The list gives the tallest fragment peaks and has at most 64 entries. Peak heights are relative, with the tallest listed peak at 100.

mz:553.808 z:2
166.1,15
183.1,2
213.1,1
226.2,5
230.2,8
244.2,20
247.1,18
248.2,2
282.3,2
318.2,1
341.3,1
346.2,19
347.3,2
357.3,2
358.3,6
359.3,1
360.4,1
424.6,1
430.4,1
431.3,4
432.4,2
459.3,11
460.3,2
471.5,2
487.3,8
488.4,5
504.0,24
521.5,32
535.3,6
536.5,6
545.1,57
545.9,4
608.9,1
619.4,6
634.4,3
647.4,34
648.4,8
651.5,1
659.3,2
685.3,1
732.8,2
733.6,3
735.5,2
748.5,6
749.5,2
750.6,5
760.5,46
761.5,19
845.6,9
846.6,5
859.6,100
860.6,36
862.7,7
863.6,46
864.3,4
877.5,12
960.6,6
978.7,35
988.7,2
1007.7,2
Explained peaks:
m/z 244.2: y2 +PK
m/z 357.3: y3 +I
m/z 619.4: y5 +YV
m/z 748.5: y6 +E
m/z 877.5: y7 +E
m/z 978.7: y8 +T
m/z 230.2: b2 +KT
m/z 863.6: b7
m/z 226.2: y2-H2O
m/z 213.1: b2-NH3
m/z 634.4: b5-NH3
m/z 845.6: b7-H2O
m/z 545.1: p-H2O²⁺
m/z 749.5: y6 13C
Putative peptide: KTEEYVIPK 99%
PTMs: none
Calculated mass: 1105.6019 Da
Intensity explained: 31%
Source protein: Uncharacterized protein (NWMN_2348, A0A0H3KAA6)
Taxon: Staphylococcus aureus
Order not fixed by the main ion series: Y5-V6, P8-K9

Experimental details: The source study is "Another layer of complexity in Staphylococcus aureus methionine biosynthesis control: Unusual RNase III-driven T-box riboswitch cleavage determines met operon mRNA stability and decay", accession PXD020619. Biological source: Staphylococcus aureus subsp. aureus str. Newman. Recorded for this sample: strain: Newman; material: cells; medium: chemically defined medium without methionine; treatment: methionine addition after methionine deprivation; dose: 10 mM methionine. Proteins were subjected to digestion with trypsin. Fragments were measured at unit resolution, so match them within 0.5 m/z.